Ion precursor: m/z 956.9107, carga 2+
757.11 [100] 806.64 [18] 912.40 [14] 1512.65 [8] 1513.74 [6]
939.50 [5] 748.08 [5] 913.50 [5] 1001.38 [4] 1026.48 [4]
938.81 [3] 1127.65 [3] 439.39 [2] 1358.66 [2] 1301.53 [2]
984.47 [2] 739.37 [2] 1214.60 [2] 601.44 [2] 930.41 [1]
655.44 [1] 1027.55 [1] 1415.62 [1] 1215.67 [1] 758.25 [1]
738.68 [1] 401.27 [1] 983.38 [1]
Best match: WDVPGGSSTNPC(+57.02)SETYR
Assignment confidence: confident
Elemental formula: C80H117N23O30S
Calculated monoisotopic mass: 1911.8057 Da
Backbone bonds with an ion: 7 of 16
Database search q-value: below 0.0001
Measured neutral mass: 1911.807 Da
Assigned peaks:
| m/z | ion |
|---|---|
| 757.11 | y14^2+ |
| 806.64 | y15^2+ |
| 912.40 | y7 |
| 1512.65 | y14 |
| 1513.74 | y14 isotope |
| 748.08 | y14-18^2+ |
| 913.50 | y7 isotope |
| 1001.38 | b10 |
| 1026.48 | y8 |
| 1127.65 | y9 |
| 439.39 | y3 |
| 984.47 | b10-17 |
| 655.44 | y5 |
| 1027.55 | y8 isotope |
| 401.27 | b3 |

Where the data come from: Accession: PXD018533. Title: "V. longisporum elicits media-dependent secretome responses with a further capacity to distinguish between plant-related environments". Species of origin: Verticillium longisporum. Conditions of this sample: strain: Vl43; material: culture supernatant (exoproteome); medium: simulated xylem medium; time: 4 days in test medium after 4 days pre-culture. Peptides were generated by digestion with trypsin. Instrument: LTQ Orbitrap Velos (fragmentation by CID). Fragment tolerance: 0.5 m/z.